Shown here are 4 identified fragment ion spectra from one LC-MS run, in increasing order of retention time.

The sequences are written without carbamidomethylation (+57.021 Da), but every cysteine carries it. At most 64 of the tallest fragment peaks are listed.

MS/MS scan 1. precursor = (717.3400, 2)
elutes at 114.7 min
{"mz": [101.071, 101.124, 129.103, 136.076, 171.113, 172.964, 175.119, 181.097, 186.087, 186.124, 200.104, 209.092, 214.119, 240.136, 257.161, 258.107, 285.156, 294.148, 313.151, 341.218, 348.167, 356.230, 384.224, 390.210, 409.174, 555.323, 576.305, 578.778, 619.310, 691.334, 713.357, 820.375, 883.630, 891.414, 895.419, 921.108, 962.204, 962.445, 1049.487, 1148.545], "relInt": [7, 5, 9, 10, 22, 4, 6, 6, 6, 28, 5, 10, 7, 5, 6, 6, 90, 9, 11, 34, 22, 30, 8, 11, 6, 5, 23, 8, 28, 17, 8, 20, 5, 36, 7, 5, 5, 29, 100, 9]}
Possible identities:
1) VANVSAAEDSVSQR with an M+1 precursor [90%]
Fragment annotation: y10 (1049.487) | b3 (285.156) | y8 (891.414) | a4 (356.230) | y9 (962.445) | int NV-CO (186.124) | y5 (576.305) | b2 (171.113) | y7 (820.375) | y6 (691.334) | y3 (390.210) | y11 (1148.545) | b4 (384.224) | int NV (214.119) | Q immonium (101.071) | y1 (175.119) | a3 (257.161) | int AN (186.087)

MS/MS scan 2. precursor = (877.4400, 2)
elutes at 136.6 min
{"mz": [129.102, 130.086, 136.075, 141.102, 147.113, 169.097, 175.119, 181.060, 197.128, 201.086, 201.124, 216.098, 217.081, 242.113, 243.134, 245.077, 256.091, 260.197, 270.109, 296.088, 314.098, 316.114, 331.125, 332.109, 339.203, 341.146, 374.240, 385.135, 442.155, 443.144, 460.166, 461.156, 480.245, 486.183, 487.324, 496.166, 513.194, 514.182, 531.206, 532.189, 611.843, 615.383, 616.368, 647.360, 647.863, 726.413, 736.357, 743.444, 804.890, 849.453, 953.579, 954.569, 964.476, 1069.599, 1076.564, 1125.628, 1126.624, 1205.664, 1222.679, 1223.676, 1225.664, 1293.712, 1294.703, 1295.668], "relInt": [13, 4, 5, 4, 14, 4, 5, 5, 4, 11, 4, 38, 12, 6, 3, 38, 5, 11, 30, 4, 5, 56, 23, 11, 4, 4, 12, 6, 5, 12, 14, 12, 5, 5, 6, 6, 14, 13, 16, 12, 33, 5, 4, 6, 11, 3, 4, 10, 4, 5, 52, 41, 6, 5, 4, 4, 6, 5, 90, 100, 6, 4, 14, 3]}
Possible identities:
1) SQDEAPGDPIQQLNLK with an M+1 precursor [90%]
Fragment annotation: y11 iso1 (1223.676) | y11 (1222.679) | int DEA (316.114) | y8 (953.579) | b2 (216.098) | int DE (245.077) | y11^2 (611.843) | int PGD (270.109) | b3 (331.125) | b5 (531.206) | b4 (460.166) | y1 (147.113) | b5-H2O (513.194) | b5-NH3 (514.182) | y1-H2O (129.102) | int DE-CO (217.081) | y3 (374.240) | b4-NH3 (443.144) | y2 (260.197) | int EA (201.086) | y12^2 iso1 (647.863) | y6 (743.444) | y12^2 (647.360) | y10 iso1 (1126.624) | y4 (487.324) | b3-NH3 (314.098) | int PGDPI (480.245) | y5 (615.383) | b4-H2O (442.155) | int APGD (341.146) | int AP (169.097) | y1-NH3 (130.086) | int AP-CO (141.102) | y12 (1293.712) | y10 (1125.628) | int PIQ (339.203) | y6-NH3 (726.413)

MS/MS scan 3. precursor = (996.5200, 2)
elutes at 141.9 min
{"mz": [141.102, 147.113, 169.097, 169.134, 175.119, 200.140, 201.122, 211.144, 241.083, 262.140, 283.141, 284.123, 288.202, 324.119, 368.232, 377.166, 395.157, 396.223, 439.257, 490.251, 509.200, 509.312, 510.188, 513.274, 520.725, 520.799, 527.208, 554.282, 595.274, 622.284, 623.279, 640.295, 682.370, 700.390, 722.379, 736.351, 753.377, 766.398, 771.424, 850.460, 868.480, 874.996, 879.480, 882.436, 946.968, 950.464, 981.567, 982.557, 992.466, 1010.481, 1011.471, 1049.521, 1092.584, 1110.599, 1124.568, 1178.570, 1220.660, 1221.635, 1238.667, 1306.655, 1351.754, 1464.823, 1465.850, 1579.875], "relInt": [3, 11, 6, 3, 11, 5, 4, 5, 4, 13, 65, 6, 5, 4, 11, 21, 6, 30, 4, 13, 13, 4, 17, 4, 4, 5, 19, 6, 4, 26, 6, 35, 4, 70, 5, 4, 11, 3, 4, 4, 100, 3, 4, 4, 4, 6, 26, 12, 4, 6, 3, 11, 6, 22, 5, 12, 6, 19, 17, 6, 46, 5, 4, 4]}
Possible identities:
1) EDPANILQELPAPLLDDK with an M+1 precursor [90%]
Fragment annotation: y8 (868.480) | y6 (700.390) | int PAN (283.141) | y12 (1351.754) | b6 (640.295) | int PANI (396.223) | b6-H2O (622.284) | y9 (981.567) | y10 (1110.599) | y3 (377.166) | b5 (527.208) | y11-NH3 (1221.635) | y11 (1238.667) | b5-NH3 (510.188) | b5-H2O (509.200) | y2 (262.140) | y4 (490.251) | y1 (147.113) | b7 (753.377) | int PLLDD (554.282) | int DPA (284.123) | b4-H2O (395.157) | b9 (1010.481) | y11-H2O (1220.660) | int PA (169.097) | y10-H2O (1092.584) | y13 (1464.823) | int LP (211.144) | y8-H2O (850.460) | int PANIL (509.312) | y7 (771.424) | int PLLD (439.257) | y6-H2O (682.370) | b7-NH3 (736.351) | b3-H2O (324.119) | b9-H2O (992.466) | int PA-CO (141.102)

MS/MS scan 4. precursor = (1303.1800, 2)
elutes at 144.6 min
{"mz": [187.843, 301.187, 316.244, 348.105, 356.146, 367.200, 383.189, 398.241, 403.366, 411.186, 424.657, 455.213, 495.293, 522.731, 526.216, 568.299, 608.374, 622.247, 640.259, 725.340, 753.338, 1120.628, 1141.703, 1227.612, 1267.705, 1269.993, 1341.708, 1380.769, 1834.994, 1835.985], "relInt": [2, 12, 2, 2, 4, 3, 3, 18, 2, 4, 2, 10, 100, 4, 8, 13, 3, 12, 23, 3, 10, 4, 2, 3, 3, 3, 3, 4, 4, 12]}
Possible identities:
1) QEGLDGGLPEEVLFGNLDLLPPPGK with an M+1 precursor [85%]
2) Q(+0.98)EGLDGGLPEEVLFGNLDLLPPPGK [5%]
The extra dalton could be deamidation or an isotope peak.
Fragment annotation (top candidate): y5 (495.293) | b7-NH3 (640.259) | y4 (398.241) | int PEEVL (568.299) | y3 (301.187) | y17 iso1 (1835.985) | int PEEV (455.213) | b8-NH3 (753.338) | b5-NH3 (526.216) | b4-NH3 (411.186) | y11 (1120.628) | int PEE (356.146) | y17 (1834.994) | y12 (1267.705) | y6 (608.374)

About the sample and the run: Sample origin: Homo sapiens. The erythroleukemia cell lines K562 and UT7 were analysed alongside, and each sample was split into SCX fractions. Peptides were produced with trypsin as the protease. Ion dissociation was performed by HCD.